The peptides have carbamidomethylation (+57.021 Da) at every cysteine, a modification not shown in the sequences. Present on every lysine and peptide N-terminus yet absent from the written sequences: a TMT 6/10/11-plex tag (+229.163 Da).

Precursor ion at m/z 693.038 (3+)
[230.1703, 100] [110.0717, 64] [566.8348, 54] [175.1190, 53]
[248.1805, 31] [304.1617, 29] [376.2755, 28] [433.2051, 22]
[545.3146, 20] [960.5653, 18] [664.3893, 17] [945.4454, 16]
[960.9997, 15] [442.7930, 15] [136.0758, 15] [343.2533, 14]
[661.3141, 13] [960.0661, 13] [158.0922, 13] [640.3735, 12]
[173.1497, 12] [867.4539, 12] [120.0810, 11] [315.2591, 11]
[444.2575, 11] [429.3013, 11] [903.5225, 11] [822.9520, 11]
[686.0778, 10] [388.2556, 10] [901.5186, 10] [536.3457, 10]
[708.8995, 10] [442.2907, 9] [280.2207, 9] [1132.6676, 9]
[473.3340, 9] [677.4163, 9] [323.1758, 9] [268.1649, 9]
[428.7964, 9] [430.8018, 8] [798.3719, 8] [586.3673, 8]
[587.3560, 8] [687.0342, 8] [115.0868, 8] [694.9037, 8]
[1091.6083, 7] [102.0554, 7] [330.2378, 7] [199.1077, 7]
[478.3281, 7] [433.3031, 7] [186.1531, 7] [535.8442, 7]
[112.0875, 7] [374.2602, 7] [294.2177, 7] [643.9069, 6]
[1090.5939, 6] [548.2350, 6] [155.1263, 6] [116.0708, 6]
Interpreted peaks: imm E = 102.0554, imm H = 110.0717, imm R-NH3 = 112.0875, imm F = 120.0810, y1-NH3 = 158.0922, y1 = 175.1190, whole tag = 230.1703, b1++ = 294.2177, y2 = 304.1617, b3++ = 388.2556, y3 = 433.2051, y4 = 548.2350, b6++ = 566.8348, b7++ = 640.3735, y5 = 661.3141, precursor-H2O+++ = 687.0342, b8++ = 708.8995, y6 = 798.3719, b10++ = 822.9520, y7 = 945.4454, b6 = 1132.6676
Peptide call: KTSLEDFHLDEER
Match probability: 0.99
Competing matches: none close
Theoretical neutral mass: 2076.0893 Da | Cleavages seen: 9 of 12 | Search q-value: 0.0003 | Source protein: Serpin family F member 1 (SERPINF1, A0A8C0PWC9) | Location: 225-237 | Order not fixed by the main ion series: T2-S3, L4-D6

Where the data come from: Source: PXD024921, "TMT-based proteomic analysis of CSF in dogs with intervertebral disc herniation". Sample source (organism): Canis lupus familiaris. Sample conditions: material: cerebrospinal fluid; multiplexed groups: intervertebral disc herniation and healthy control, with pooled internal standard. The protease here was trypsin. For these measurements the instrument was Q Exactive Plus.